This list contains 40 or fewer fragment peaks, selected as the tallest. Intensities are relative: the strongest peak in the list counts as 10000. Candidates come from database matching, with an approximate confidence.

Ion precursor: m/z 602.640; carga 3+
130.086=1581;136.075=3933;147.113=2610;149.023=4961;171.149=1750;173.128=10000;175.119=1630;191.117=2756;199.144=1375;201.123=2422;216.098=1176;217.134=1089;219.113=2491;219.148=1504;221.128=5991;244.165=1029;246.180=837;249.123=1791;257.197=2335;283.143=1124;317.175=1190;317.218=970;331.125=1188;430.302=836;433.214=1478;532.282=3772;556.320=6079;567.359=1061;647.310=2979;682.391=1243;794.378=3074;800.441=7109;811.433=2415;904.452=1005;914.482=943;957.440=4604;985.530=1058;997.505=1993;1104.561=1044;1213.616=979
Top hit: FVNQNVSIEAFATTHK
Assignment confidence: 60%
Ions assigned: 147.113 y1, 130.086 y1-NH3, 219.148 a2, 1104.561 y10, 904.452 y8

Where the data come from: The sample comes from Schistosoma mansoni. Experimental condition: material: male head; time: adult, 45 days after mouse infection; sex: male. Protein cleavage by trypsin.